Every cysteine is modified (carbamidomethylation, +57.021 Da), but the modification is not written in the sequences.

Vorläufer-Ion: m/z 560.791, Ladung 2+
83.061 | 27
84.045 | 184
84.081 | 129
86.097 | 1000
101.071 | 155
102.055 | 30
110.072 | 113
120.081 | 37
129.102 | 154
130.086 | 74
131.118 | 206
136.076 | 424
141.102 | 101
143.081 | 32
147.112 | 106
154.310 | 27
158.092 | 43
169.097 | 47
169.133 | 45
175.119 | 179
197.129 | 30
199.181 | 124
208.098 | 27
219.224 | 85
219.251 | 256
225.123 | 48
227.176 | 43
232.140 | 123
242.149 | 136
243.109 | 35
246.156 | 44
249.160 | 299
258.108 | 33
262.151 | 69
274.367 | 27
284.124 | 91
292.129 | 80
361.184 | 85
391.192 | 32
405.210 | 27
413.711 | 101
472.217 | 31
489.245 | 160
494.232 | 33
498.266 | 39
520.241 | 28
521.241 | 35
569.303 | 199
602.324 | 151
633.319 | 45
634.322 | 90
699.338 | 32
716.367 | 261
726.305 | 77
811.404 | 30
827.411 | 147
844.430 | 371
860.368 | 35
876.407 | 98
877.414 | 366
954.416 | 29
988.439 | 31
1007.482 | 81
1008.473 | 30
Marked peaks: immonium E-H2O 84.045, immonium L/I 86.097, immonium Q 101.071, immonium E 102.055, immonium Y 136.076, y1-NH3+ 158.092, y1+ 175.119, y2+ 232.140, internal-IQ 242.149, internal-QN 243.109, a2+ 249.160, internal-QE 258.108, internal-YQ 292.129, y3+ 361.184, b3+ 405.210, y7-H2O++ 413.711, y4-NH3+ 472.217, y4+ 489.245, y5+ 602.324, y6-NH3+ 699.338, y6+ 716.367, y7-NH3+ 827.411, y7+ 844.430, y8+ 1007.482
Proposed peptides:
1) IYQNIQEGR [99%]
Modified residues: none | Formula: C48H77N15O16 | Theoretical neutral mass: 1119.5673 Da | Bond coverage: 8 of 8 | Source protein: Ras-related protein Rab-14 (Rab14, Q86BK8) | Position in protein: 196-204 | Order not shown by the fragments: none

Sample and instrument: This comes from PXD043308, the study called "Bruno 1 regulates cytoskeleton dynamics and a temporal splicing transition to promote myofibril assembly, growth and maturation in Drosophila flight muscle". The sample material stems from Drosophila melanogaster. Conditions of this sample: material: flight muscle. Peptides were produced with trypsin as the protease. Fragmentation was carried out by HCD, with Q Exactive HF as the instrument.